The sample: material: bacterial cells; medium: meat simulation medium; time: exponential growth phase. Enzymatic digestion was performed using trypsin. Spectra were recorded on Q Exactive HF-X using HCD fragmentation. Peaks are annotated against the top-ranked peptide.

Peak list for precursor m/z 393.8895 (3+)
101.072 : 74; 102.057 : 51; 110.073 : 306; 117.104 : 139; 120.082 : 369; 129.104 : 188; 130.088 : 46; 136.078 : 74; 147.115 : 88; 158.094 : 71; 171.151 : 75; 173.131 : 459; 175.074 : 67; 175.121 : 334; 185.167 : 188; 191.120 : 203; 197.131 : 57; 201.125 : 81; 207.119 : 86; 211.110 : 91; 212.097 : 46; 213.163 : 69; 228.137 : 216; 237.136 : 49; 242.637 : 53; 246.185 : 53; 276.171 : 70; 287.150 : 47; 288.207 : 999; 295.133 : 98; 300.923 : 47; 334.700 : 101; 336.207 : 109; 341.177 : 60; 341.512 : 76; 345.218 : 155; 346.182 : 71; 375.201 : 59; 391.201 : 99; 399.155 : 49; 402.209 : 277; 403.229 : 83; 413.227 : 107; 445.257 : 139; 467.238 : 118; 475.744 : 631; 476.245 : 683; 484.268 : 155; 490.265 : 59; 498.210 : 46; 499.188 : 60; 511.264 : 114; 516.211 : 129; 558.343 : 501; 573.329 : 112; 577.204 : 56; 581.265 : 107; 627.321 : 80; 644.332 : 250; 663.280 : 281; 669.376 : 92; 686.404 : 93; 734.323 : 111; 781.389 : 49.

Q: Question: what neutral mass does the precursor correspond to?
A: 1178.647 Da; that is (m/z − 1.00728) times 3.

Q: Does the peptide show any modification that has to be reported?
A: No.

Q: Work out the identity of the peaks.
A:
147.115	y1+
246.185	y2+
644.332	y6+
781.389	y7+
391.201	y7++
490.265	y9++
201.125	b2+
129.104	y1-H2O+
130.088	y1-NH3+
173.131	a2+
102.057	immonium E
110.073	immonium H

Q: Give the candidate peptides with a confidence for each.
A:
- TVVVHPGDEVK - 0.99

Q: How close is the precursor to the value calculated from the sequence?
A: The deviation from the calculated m/z of 393.8838 is +14.5 ppm.

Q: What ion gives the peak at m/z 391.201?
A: The identity of the m/z 391.201 peak is y7++: the last 7 residues (HPGDEVK), charge 2+.